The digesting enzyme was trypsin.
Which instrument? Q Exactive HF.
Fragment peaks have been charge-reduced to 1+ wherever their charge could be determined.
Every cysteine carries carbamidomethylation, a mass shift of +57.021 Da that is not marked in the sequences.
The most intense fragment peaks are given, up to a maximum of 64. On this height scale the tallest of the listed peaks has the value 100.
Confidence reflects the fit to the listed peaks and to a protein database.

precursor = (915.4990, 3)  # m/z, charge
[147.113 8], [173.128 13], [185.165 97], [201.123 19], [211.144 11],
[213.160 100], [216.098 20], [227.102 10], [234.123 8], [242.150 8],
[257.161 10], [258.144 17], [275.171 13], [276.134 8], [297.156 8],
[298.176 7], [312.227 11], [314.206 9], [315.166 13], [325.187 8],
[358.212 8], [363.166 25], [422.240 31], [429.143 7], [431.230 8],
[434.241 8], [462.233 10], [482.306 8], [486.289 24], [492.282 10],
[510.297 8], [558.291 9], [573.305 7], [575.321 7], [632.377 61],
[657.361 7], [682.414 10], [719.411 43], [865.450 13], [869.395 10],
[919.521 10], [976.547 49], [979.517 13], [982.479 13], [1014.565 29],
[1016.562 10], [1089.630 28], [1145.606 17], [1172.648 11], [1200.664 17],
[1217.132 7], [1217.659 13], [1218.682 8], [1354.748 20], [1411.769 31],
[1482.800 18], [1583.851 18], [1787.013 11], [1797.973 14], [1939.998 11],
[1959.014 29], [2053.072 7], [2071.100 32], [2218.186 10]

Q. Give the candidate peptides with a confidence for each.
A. VLVTNFICTLTAGHQIGTVSPLFQK
Estimated confidence: secure

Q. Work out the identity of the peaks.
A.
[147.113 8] y1, [173.128 13] int. VT-CO, [185.165 97] a2, [201.123 19] int. VT, [211.144 11] int. PL,
[213.160 100] b2, [216.098 20] int. TN, [227.102 10] unassigned, [234.123 8] unassigned, [242.150 8] int. QI,
[257.161 10] y2-H2O, [258.144 17] y2-NH3, [275.171 13] y2, [276.134 8] int. FQ, [297.156 8] int. VTN-H2O,
[298.176 7] int. SPL, [312.227 11] b3, [314.206 9] int. LVT, [315.166 13] int. VTN, [325.187 8] unassigned,
[358.212 8] int. PLF, [363.166 25] int. TNF, [422.240 31] y3, [429.143 7] unassigned, [431.230 8] unassigned,
[434.241 8] unassigned, [462.233 10] int. VTNF, [482.306 8] unassigned, [486.289 24] unassigned, [492.282 10] unassigned,
[510.297 8] b5-NH3, [558.291 9] unassigned, [573.305 7] unassigned, [575.321 7] unassigned, [632.377 61] y5,
[657.361 7] b6-NH3, [682.414 10] unassigned, [719.411 43] y6, [865.450 13] unassigned, [869.395 10] unassigned,
[919.521 10] y8, [976.547 49] y9, [979.517 13] y18++, [982.479 13] unassigned, [1014.565 29] unassigned,
[1016.562 10] unassigned, [1089.630 28] y10, [1145.606 17] unassigned, [1172.648 11] unassigned, [1200.664 17] y11-NH3,
[1217.132 7] y22++, [1217.659 13] unassigned, [1218.682 8] unassigned, [1354.748 20] y12, [1411.769 31] y13,
[1482.800 18] y14, [1583.851 18] y15, [1787.013 11] unassigned, [1797.973 14] y17, [1939.998 11] y18-H2O,
[1959.014 29] unassigned, [2053.072 7] y19-H2O, [2071.100 32] y19, [2218.186 10] y20

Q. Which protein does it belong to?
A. Methionine--tRNA ligase, cytoplasmic (Mars1, G3HW44), residues 780 to 804.